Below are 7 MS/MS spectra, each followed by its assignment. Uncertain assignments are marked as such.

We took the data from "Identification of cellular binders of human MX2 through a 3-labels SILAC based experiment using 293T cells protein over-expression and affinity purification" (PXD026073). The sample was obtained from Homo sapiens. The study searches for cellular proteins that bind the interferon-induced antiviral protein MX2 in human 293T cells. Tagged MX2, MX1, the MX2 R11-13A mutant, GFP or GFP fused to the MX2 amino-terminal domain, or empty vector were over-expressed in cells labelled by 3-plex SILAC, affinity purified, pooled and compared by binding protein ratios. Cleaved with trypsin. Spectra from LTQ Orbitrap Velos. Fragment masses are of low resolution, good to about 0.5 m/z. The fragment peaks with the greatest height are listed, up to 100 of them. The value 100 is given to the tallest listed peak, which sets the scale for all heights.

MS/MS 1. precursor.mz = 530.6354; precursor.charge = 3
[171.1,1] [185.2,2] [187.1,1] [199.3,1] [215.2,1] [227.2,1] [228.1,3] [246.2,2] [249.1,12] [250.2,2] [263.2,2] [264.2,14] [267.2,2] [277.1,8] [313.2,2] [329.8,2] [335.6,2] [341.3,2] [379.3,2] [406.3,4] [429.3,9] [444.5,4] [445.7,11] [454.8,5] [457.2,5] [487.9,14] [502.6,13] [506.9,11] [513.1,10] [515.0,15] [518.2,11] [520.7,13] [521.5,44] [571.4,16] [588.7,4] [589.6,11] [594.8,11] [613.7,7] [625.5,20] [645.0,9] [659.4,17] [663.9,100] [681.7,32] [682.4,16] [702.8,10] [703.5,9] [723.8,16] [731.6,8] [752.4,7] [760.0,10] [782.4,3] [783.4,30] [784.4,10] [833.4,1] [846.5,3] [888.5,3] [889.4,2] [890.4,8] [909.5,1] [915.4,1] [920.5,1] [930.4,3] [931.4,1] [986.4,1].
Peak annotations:
| m/z | ion |
|---|---|
| 228.1 | b3 |
| 246.2 | y2-H2O |
| 264.2 | y2 |
| 313.2 | a4 |
| 379.3 | y3 |
| 521.5 | y8(2+) |
| 625.5 | y10(2+) |
| 663.9 | b12(2+) |
| 681.7 | y11(2+) |
| 731.6 | y12(2+) |
| 760.0 | y13(2+) |
| 782.4 | y6-NH3 |
| 920.5 | b9 |
ID: AGVLAHLEEER[+6.0201]DLK[+4.0251] (high)
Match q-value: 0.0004

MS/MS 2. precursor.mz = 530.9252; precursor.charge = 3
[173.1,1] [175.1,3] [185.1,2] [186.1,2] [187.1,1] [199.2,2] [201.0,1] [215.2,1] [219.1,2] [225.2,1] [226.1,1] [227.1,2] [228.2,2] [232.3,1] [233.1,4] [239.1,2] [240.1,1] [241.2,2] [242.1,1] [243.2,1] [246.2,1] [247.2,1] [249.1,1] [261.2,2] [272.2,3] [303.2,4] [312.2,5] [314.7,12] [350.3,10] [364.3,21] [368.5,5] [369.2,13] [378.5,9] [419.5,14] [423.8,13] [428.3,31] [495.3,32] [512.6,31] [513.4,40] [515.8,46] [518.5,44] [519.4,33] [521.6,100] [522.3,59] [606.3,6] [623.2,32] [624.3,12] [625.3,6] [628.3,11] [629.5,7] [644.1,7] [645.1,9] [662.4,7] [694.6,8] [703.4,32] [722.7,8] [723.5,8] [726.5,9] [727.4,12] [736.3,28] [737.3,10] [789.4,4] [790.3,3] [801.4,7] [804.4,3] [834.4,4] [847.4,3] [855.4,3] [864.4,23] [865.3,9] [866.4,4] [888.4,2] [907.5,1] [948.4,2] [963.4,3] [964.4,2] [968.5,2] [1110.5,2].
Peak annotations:
| m/z | ion |
|---|---|
| 175.1 | y1 |
| 303.2 | y2 |
| 312.2 | y4(2+) |
| 314.7 | b5(2+) |
| 364.3 | b6(2+) |
| 419.5 | b7-H2O(2+) or b7-NH3(2+) |
| 428.3 | b7(2+) |
| 623.2 | y4 |
| 628.3 | b5 |
| 645.1 | b10(2+) |
| 703.4 | y11(2+) |
| 727.4 | b6 |
| 736.3 | y5 |
| 737.3 | y5 M+1 |
| 847.4 | y6-NH3 |
| 855.4 | b7 |
| 864.4 | y6 |
| 865.3 | y6 M+1 |
| 963.4 | y7 |
| 964.4 | y7 M+1 |
| 968.5 | b8 |
ID: [+57.0215]-KGTHFVQLC[+57.0215]C[+57.0215]QR (low) / K[+57.0215]GTHFVQLC[+57.0215]C[+57.0215]QR (low)
The fragments leave the site open.
Protein's organism: Homo sapiens

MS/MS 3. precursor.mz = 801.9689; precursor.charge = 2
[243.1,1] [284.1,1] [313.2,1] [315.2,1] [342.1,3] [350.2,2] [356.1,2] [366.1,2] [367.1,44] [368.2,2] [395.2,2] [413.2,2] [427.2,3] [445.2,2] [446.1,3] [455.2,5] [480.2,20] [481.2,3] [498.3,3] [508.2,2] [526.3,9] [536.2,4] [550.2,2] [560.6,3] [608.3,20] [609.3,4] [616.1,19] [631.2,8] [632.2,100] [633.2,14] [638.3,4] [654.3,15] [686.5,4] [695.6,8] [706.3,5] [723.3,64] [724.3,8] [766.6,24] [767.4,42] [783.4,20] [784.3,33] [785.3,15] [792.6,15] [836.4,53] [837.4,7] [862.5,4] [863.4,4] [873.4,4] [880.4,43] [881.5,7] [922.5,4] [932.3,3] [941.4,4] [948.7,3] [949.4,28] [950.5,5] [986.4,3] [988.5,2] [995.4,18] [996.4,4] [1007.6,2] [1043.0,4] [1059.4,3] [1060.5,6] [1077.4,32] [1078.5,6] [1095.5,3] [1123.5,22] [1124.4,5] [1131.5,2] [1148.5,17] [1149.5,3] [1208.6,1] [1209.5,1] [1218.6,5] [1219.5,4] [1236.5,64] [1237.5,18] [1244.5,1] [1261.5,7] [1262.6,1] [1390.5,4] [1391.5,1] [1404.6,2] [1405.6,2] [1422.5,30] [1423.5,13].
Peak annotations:
| m/z | ion |
|---|---|
| 342.1 | b3 |
| 367.1 | y2 |
| 368.2 | y2 M+1 |
| 427.2 | a4 |
| 455.2 | b4 |
| 480.2 | y3 |
| 481.2 | y3 M+1 |
| 498.3 | a5 |
| 508.2 | b5-H2O |
| 526.3 | b5 |
| 608.3 | y4 |
| 609.3 | y4 M+1 |
| 631.2 | y10(2+) |
| 654.3 | b6 |
| 695.6 | y11(2+) |
| 706.3 | y5-NH3 |
| 723.3 | y5 |
| 724.3 | y5 M+1 |
| 767.4 | b7 |
| 792.6 | p-H2O(2+) |
| 836.4 | y6 |
| 837.4 | y6 M+1 |
| 862.5 | b8-H2O |
| 863.4 | b8-NH3 |
| 880.4 | b8 |
| 881.5 | b8 M+1 |
| 932.3 | y7-NH3 |
| 949.4 | y7 |
| 950.5 | y7 M+1 |
| 995.4 | b9 |
| 996.4 | b9 M+1 |
| 1059.4 | y8-H2O |
| 1060.5 | y8-NH3 |
| 1077.4 | y8 |
| 1078.5 | y8 M+1 |
| 1095.5 | a10 |
| 1123.5 | b10 |
| 1124.4 | b10 M+1 |
| 1131.5 | y9-NH3 |
| 1148.5 | y9 |
| 1149.5 | y9 M+1 |
| 1218.6 | b11-H2O |
| 1236.5 | b11 |
| 1237.5 | b11 M+1 |
| 1261.5 | y10 |
| 1262.6 | y10 M+1 |
| 1422.5 | b12 |
| 1423.5 | b12 M+1 |
ID: VLELAQLLDQIWR[+6.0201] (high)
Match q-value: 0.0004; Protein's organism: Homo sapiens

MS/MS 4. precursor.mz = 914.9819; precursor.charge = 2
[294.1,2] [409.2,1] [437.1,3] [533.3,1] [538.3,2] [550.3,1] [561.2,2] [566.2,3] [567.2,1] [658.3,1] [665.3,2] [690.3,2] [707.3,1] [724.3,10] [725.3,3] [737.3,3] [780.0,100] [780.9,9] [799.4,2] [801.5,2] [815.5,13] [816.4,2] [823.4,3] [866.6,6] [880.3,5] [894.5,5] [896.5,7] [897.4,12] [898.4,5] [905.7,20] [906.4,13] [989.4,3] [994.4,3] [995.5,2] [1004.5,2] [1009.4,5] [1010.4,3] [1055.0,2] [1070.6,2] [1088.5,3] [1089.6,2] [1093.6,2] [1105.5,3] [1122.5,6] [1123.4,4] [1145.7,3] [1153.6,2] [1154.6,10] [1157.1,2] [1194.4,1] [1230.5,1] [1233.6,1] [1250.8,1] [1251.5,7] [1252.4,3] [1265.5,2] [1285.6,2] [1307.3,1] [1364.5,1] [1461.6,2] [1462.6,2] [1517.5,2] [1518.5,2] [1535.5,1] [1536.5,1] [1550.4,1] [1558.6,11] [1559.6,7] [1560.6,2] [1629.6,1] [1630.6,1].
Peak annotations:
| m/z | ion |
|---|---|
| 294.1 | y2 |
| 409.2 | y3 |
| 437.1 | a5 |
| 538.3 | y4 |
| 724.3 | y5 |
| 725.3 | y5 M+1 |
| 780.0 | y13(2+) |
| 815.5 | y14(2+) |
| 823.4 | y6 |
| 894.5 | y7 |
| 905.7 | p-H2O(2+) |
| 989.4 | b10-NH3 |
| 1009.4 | y8 |
| 1010.4 | y8 M+1 |
| 1088.5 | b11-NH3 |
| 1089.6 | b11-NH3 M+1 |
| 1122.5 | y9 |
| 1123.4 | y9 M+1 |
| 1251.5 | y10 |
| 1252.4 | y10 M+1 |
| 1461.6 | y12 |
| 1462.6 | y12 M+1 |
| 1558.6 | y13 |
| 1559.6 | y13 M+1 |
ID: QAAPPIELDAVWEDIR[+6.0201] (high)
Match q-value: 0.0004; Protein's organism: Homo sapiens

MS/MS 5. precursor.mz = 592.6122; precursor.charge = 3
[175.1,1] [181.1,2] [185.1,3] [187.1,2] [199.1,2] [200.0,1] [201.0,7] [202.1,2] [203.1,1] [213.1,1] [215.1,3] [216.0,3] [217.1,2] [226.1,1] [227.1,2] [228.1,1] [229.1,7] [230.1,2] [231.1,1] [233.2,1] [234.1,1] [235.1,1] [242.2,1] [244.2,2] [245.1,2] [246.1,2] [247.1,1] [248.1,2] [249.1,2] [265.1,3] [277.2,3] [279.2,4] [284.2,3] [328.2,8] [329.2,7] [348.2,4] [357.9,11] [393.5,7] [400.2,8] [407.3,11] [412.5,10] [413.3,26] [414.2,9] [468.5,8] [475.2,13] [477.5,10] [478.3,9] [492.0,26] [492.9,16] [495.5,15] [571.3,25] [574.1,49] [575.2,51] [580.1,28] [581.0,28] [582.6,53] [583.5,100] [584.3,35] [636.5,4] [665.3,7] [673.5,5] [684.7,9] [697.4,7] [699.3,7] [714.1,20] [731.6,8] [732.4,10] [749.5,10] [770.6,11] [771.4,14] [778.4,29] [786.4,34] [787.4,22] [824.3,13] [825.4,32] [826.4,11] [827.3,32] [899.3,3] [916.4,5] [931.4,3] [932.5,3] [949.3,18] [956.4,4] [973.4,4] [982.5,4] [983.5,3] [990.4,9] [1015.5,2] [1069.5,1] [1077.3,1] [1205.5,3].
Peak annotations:
| m/z | ion |
|---|---|
| 185.1 | b2-H2O |
| 279.2 | y2 |
| 357.9 | b7(2+) |
| 475.2 | y7(2+) |
| 495.5 | b9(2+) |
| 571.3 | y4 |
| 684.7 | b12(2+) |
| 699.3 | y5 |
| 714.1 | b7 |
| 749.5 | b13(2+) |
| 778.4 | y13-H2O(2+) |
| 786.4 | y6 |
| 827.3 | b8 |
| 931.4 | y7-H2O |
| 949.3 | y7 |
| 990.4 | b9 |
| 1205.5 | b11 |
ID: AMGPENNLYSQYEQK[+4.0251] (high)
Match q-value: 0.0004; Protein's organism: Homo sapiens

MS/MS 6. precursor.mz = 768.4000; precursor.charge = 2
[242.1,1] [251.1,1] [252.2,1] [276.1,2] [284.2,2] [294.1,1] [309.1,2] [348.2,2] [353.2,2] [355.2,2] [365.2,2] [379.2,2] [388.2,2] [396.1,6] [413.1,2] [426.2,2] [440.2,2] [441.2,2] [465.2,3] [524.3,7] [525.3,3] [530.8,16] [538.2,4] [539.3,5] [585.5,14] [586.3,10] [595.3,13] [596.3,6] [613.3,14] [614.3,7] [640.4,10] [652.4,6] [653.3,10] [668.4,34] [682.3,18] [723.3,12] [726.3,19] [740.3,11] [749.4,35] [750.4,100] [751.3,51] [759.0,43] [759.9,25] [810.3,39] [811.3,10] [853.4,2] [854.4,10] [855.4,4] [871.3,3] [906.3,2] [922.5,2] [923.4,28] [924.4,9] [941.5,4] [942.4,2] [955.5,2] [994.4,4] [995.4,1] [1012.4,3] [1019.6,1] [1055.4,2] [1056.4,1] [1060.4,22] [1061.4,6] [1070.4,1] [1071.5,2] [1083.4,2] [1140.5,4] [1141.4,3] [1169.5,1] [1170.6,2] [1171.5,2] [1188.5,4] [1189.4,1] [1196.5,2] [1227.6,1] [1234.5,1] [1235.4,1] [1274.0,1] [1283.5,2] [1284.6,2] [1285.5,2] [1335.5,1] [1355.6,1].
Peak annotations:
| m/z | ion |
|---|---|
| 309.1 | y2 |
| 379.2 | y3-NH3 |
| 396.1 | y3 |
| 524.3 | y4 |
| 530.8 | y9(2+) |
| 595.3 | y5 or b5-H2O |
| 613.3 | b5 |
| 614.3 | b5 M+1 |
| 668.4 | y11(2+) |
| 682.3 | y6 |
| 726.3 | b6 |
| 759.0 | p-H2O(2+) |
| 810.3 | y7 |
| 811.3 | y7 M+1 |
| 854.4 | b7 |
| 855.4 | b7 M+1 |
| 923.4 | y8 or b8-H2O |
| 941.5 | b8 |
| 942.4 | b8 M+1 |
| 994.4 | b9-H2O |
| 1012.4 | b9 |
| 1060.4 | y9 |
| 1061.4 | y9 M+1 |
| 1140.5 | b10 |
| 1141.4 | b10 M+1 |
| 1170.6 | y10-H2O |
| 1171.5 | y10-H2O M+1 |
| 1188.5 | y10 |
| 1189.4 | y10 M+1 |
| 1227.6 | b11 |
| 1355.6 | b12 |
ID: SIFQHIQSAQSQR[+6.0201] (fairly high)
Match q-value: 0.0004; Protein's organism: Homo sapiens

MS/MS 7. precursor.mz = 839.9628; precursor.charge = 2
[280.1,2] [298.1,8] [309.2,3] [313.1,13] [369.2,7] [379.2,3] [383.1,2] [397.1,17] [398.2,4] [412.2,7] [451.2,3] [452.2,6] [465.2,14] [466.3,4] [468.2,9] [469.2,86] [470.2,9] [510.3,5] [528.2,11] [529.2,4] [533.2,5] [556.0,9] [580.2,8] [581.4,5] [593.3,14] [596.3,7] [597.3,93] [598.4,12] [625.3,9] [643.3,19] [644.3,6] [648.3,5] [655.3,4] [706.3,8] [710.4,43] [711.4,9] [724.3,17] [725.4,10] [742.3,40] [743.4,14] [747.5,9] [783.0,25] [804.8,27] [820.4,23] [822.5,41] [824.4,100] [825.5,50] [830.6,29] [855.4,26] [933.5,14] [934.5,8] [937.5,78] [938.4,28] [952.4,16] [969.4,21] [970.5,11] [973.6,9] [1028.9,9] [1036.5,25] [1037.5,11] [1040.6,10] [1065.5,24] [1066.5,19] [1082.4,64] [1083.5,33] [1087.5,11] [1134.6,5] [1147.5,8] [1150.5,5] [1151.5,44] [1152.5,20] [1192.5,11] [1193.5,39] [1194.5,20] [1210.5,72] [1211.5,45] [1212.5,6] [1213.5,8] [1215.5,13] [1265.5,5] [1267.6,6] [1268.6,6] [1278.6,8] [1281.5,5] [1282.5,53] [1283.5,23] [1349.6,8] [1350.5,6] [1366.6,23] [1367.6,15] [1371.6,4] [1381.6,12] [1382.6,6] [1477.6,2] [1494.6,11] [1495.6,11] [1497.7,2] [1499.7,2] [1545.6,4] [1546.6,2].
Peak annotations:
| m/z | ion |
|---|---|
| 280.1 | b3-H2O |
| 298.1 | b3 |
| 313.1 | y2 |
| 369.2 | a4 |
| 379.2 | b4-H2O |
| 397.1 | b4 |
| 398.2 | b4 M+1 |
| 412.2 | y3 |
| 451.2 | y4-H2O |
| 452.2 | y4-NH3 |
| 469.2 | y4 |
| 470.2 | y4 M+1 |
| 528.2 | b5 |
| 529.2 | b5 M+1 |
| 580.2 | y5-NH3 |
| 597.3 | y5 |
| 598.4 | y5 M+1 |
| 625.3 | b6-H2O |
| 643.3 | b6 |
| 644.3 | b6 M+1 |
| 710.4 | y6 |
| 711.4 | y6 M+1 |
| 724.3 | b7-H2O |
| 725.4 | b7-H2O M+1 |
| 742.3 | b7 |
| 743.4 | b7 M+1 |
| 824.4 | y7 |
| 825.5 | y7 M+1 |
| 855.4 | b8 |
| 937.5 | y8 |
| 938.4 | y8 M+1 |
| 952.4 | b9-NH3 |
| 969.4 | b9 |
| 970.5 | b9 M+1 |
| 1036.5 | y9 |
| 1037.5 | y9 M+1 |
| 1065.5 | b10-NH3 |
| 1066.5 | b10-NH3 M+1 |
| 1082.4 | b10 |
| 1083.5 | b10 M+1 |
| 1134.6 | y10-NH3 |
| 1151.5 | y10 |
| 1152.5 | y10 M+1 |
| 1192.5 | b11-H2O |
| 1193.5 | b11-NH3 |
| 1194.5 | b11-NH3 M+1 |
| 1210.5 | b11 |
| 1211.5 | b11 M+1 |
| 1265.5 | y11-NH3 |
| 1267.6 | b12 |
| 1268.6 | b12 M+1 |
| 1282.5 | y11 |
| 1283.5 | y11 M+1 |
| 1349.6 | b13-NH3 |
| 1350.5 | b13-NH3 M+1 |
| 1366.6 | b13 |
| 1367.6 | b13 M+1 |
| 1381.6 | y12 |
| 1382.6 | y12 M+1 |
| 1494.6 | b14 or y13 |
ID: SPLVMDVLNIQGVQR[+10.0083] (high)
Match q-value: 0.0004; Protein's organism: Homo sapiens